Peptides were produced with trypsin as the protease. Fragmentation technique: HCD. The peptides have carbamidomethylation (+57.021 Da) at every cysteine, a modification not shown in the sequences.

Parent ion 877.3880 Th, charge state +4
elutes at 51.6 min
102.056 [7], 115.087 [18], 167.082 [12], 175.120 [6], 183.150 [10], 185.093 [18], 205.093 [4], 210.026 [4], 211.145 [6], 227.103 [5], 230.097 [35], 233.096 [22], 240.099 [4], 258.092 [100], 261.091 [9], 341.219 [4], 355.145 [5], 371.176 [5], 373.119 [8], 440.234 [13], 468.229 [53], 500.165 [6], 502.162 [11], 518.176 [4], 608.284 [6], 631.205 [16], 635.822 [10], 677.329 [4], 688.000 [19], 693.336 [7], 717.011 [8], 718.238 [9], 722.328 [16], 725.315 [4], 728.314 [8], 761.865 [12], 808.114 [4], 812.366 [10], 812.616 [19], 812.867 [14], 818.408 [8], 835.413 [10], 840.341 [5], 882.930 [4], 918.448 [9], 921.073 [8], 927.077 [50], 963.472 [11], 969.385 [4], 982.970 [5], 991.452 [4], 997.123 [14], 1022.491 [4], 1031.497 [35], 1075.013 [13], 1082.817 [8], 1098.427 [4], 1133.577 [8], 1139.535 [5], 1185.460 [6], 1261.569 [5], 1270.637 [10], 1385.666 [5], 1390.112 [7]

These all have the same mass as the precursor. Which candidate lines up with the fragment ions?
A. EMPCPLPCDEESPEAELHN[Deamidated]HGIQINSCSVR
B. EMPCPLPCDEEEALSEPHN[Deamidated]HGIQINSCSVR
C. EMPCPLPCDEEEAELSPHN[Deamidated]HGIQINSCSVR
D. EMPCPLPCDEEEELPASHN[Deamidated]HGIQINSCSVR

Answer: A, EMPCPLPCDEESPEAELHN[Deamidated]HGIQINSCSVR. Matching the b and y ions to the spectrum gives 28 for A, 22 for B, 22 for C and 22 for D.

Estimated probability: 99%
Peak annotations:
mz,ion
175.12,y1
608.28,y5
722.33,y6
835.41,y7
963.47,y8
1133.58,y10
1270.64,y11
635.82,y11^2
1385.67,y12
693.34,y12^2
761.87,y13^2
818.41,y14^2
882.93,y15^2
918.45,y16^2
982.97,y17^2
1031.50,y18^2
688.00,y18^3
1075.01,y19^2
717.01,y19^3
1139.54,y20^2
1261.57,y22^2
1390.11,y24^2
927.08,y24^3
997.12,y26^3
1082.82,y28^3
812.37,y28^4
261.09,b2
518.18,b4
728.31,b6
1022.49,y18-H2O^2
500.17,b4-H2O
102.06,a1
233.10,a2
167.08,internal SP-H2O
183.15,internal PL-CO
185.09,internal SP
211.15,internal PL
227.10,internal PE
230.10,internal PC-CO
258.09,internal PC
355.15,internal PCP
371.18,internal CPL
373.12,internal PCD
468.23,internal PCPL
502.16,internal PCDE
631.21,internal PCDEE
677.33,internal PEAELH
718.24,internal PCDEES
725.32,internal PCPLPC
812.62,y28^4 M+1
812.87,y28^4 M+2